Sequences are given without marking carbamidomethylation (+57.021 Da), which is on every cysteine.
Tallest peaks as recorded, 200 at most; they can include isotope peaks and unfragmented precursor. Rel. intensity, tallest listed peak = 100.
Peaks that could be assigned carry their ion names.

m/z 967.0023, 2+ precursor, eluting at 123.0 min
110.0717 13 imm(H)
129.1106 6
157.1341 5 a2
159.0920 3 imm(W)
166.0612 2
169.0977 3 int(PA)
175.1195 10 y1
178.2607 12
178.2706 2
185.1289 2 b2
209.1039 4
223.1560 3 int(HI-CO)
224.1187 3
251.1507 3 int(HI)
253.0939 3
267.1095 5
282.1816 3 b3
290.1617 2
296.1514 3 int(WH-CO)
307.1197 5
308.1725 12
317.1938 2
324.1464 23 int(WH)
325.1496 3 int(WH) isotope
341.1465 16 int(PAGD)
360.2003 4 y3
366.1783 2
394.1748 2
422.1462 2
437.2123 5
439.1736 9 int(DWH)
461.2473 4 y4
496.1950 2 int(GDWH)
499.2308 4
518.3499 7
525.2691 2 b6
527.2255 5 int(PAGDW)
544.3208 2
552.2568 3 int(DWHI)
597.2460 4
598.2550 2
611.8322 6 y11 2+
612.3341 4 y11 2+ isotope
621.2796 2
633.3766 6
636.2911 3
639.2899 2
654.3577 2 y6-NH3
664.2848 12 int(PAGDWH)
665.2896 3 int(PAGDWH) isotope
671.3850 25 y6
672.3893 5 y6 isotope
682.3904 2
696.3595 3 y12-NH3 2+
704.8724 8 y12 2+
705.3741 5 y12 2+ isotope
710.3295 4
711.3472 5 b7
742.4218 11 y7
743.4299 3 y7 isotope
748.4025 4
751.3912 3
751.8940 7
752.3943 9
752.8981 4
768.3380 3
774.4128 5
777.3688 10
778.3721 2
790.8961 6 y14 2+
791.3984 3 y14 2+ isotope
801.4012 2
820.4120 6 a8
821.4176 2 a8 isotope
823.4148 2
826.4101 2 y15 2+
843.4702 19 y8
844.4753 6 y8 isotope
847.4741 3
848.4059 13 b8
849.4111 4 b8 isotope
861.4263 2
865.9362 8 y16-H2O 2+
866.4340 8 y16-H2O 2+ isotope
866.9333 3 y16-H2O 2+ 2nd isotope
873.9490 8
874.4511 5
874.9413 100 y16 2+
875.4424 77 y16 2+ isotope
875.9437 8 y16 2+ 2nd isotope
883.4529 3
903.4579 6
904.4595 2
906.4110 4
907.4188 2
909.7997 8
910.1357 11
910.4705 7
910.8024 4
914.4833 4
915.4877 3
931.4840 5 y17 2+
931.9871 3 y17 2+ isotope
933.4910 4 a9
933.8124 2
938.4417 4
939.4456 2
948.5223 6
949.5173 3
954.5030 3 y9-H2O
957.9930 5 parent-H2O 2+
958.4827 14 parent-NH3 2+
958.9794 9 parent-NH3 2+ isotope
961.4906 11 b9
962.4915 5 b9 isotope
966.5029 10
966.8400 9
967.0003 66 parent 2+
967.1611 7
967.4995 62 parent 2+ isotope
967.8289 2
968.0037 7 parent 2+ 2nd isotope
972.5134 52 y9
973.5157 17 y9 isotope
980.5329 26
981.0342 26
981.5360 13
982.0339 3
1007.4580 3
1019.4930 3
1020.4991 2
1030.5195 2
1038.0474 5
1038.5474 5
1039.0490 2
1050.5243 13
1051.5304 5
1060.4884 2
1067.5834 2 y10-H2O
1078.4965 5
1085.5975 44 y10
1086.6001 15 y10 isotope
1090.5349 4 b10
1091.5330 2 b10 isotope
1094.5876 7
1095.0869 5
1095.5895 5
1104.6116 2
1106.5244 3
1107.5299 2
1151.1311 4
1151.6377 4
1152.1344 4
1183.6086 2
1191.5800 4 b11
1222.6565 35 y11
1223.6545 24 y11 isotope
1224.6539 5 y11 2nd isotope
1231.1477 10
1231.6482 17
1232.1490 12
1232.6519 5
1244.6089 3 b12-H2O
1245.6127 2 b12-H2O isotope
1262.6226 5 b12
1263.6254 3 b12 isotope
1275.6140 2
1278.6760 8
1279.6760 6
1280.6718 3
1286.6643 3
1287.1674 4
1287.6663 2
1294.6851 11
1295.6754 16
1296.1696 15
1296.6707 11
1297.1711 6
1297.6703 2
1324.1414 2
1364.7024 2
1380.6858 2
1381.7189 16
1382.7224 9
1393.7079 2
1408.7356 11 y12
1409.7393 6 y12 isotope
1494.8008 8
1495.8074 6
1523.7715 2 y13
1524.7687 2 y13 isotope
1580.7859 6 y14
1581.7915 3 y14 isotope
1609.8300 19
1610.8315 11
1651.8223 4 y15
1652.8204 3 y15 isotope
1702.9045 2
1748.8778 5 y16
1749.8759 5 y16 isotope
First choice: ALPAGDWHIETAPLTANR, very strong
PTMs: none | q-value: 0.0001 | Neutral mass: 1931.990 Da | Order not shown by the fragments: P13-L14, A16-N17

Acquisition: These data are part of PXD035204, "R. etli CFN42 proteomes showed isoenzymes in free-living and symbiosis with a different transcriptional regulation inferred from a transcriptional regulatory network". This sample is of Rhizobium etli CFN 42 origin. Experimental condition: strain: CFN42; material: free-living cells; setting: free-living culture; time: 6 h growth; medium: minimal medium with ammonium chloride and succinate. Digestion enzyme: trypsin. Spectra were recorded on LTQ using HCD fragmentation.